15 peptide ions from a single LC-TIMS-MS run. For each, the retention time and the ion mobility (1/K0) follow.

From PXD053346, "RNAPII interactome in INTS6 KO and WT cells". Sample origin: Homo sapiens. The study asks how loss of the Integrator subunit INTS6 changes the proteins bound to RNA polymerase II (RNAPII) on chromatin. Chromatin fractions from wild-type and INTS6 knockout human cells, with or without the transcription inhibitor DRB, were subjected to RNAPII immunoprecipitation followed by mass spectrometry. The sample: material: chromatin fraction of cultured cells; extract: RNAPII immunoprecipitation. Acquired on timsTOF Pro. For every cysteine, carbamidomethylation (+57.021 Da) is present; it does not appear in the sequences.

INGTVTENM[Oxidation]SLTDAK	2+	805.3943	14.9	1.041
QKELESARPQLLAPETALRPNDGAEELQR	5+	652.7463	23.0	0.946
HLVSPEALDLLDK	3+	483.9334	29.9	0.810
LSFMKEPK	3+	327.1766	15.6	0.684
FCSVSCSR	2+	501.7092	9.5	0.804
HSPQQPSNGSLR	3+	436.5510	6.3	0.748
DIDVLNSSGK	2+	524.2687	19.2	0.816
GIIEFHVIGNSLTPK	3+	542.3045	30.6	0.816
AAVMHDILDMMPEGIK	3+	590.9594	36.1	0.836
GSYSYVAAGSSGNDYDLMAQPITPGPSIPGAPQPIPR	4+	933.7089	36.6	0.904
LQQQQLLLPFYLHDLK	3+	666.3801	38.6	0.925
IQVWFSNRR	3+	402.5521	21.2	0.712
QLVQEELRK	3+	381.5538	12.3	0.695
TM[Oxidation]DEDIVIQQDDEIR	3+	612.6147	22.4	0.861
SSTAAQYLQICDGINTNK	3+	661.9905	26.4	0.896